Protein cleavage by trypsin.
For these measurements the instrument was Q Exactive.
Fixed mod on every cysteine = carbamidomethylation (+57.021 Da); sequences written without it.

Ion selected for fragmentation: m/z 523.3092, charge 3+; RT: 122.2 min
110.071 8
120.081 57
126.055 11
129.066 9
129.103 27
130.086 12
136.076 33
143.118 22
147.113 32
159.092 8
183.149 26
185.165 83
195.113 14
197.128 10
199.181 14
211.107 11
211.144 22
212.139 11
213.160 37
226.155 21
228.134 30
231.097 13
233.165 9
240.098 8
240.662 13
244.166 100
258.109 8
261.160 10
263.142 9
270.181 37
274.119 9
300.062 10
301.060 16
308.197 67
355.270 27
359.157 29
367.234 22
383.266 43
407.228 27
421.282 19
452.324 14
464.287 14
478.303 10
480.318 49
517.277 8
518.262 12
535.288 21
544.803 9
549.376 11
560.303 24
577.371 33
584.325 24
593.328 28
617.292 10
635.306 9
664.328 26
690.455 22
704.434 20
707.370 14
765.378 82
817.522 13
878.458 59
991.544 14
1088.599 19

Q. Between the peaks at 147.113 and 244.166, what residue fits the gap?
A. A residue mass of 97.053, that of proline (P), matches the observed gap of 97.053.

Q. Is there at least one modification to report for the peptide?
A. No, nothing to report.

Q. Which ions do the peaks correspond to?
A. 244.166 (y2), 185.165 (a2), 765.378 (y6), 308.197 (int IPP), 878.458 (y7), 480.318 (b5), 383.266 (b4), 213.160 (b2), 270.181 (b3), 136.076 (imm Y), 577.371 (b6), 147.113 (y1), 359.157 (int TEQ), 593.328 (y10(2+)), 407.228 (y3), 355.270 (a4), 129.103 (y1-H2O), 183.149 (int IP-CO), 664.328 (y5), 584.325 (y10-H2O(2+)), 690.455 (b7), 211.144 (int IP), 226.155 (y2-H2O), 535.288 (y4), 1088.599 (y9), 421.282 (int IPPI), 195.113 (int PP), 452.324 (a5), 991.544 (y8), 231.097 (int TE), 518.262 (y4-NH3), 130.086 (y1-NH3), 549.376 (a6), 544.803 (y9(2+)), 240.098 (int EQ-H2O), 258.109 (int EQ), 517.277 (y4-H2O)

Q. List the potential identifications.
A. VLGIPPILTEQYPK
Chance of being right: 99%

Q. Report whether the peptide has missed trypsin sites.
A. None present.

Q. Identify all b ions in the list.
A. b2, b3, b4, b5, b6 and b7.

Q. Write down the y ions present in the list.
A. y1, y2, y3, y4, y5, y6, y7, y8, y9 and y10.